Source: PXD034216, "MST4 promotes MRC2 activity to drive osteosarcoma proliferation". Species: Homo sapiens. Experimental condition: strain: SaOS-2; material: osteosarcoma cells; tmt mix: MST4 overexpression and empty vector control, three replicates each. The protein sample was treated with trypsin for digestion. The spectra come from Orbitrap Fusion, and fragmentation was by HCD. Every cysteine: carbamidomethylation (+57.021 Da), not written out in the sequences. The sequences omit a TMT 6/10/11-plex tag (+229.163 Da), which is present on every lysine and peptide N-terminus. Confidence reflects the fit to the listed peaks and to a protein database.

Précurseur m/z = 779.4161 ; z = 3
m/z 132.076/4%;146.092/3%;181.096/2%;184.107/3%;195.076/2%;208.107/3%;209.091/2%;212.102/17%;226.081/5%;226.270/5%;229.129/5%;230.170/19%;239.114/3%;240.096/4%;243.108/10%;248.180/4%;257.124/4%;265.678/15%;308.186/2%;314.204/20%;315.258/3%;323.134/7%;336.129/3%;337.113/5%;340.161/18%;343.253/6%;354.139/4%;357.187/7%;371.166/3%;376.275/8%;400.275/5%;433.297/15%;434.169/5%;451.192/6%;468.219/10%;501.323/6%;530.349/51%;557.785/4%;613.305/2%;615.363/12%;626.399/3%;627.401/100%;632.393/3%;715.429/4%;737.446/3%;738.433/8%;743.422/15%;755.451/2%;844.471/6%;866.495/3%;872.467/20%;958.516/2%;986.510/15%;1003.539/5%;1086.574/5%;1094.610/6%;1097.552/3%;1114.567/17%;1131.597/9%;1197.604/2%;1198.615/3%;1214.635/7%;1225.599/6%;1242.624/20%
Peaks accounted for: y1+ at 376.275 | y2+ at 433.297 | y3+ at 530.349 | y3++ at 265.678 | y4+ at 627.401 | y4++ at 314.204 | y5+ at 755.451 | y8+ at 1094.610 | b1+ at 343.253 | b2+ at 400.275 | b3+ at 501.323 | b4+ at 615.363 | b5+ at 743.422 | b6+ at 872.467 | b7+ at 986.510 | b8+ at 1114.567 | b9+ at 1242.624 | y5-NH3+ at 738.433 | y6-NH3+ at 866.495 | b8-NH3+ at 1097.552 | b9-NH3+ at 1225.599 | a1+ at 315.258 | a5+ at 715.429 | a6+ at 844.471 | a7+ at 958.516 | a8+ at 1086.574 | a9+ at 1214.635 | internal PN-CO at 184.107 | internal PN at 212.102 | internal QQ-CO at 229.129 | internal NQ at 243.108 | internal QQ at 257.124 | internal QPN at 340.161 | internal NQQ at 371.166 | internal NQQP at 468.219 | whole tag at 230.170
Sequence: LGTNQENQQPNQQPPGK (prob. 0.99)
Formula: C93[13C]8H164N28[15N]2O33; Calculated monoisotopic mass: 2335.2286 Da; Matched intensity: 81%; Backbone bonds with an ion: 14 of 16; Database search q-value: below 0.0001; Species: Homo sapiens; Neutral mass: 2335.226 Da